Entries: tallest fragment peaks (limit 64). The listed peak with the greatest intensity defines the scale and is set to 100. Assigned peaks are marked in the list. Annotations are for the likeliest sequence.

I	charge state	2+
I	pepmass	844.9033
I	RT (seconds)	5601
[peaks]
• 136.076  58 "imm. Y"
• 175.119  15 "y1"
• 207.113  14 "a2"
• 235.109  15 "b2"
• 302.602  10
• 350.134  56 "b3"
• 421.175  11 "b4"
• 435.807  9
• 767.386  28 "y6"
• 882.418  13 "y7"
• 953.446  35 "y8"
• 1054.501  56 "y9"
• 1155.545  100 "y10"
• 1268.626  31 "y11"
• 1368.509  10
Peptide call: YADALTTADNVMTFR (99%)
PTMs: none
Chemical formula: C73H113N19O25S
Monoisotopic mass: 1687.7876 Da
Mass error: +2.6 ppm
Matched intensity: 94%
Protein match: Type I glutamate--ammonia ligase (glnA, A0ACD4BAU1)
Location: 199-213
Precursor neutral mass: 1687.792 Da

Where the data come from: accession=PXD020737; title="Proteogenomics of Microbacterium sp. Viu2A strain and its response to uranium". The analysed material came from Microbacterium sp. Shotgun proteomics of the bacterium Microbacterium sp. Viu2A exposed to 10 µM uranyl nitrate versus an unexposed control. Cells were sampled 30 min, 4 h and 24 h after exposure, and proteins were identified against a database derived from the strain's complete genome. Recorded for this sample: strain: Viu2A. Proteolysis: trypsin. The instrument was Q Exactive HF.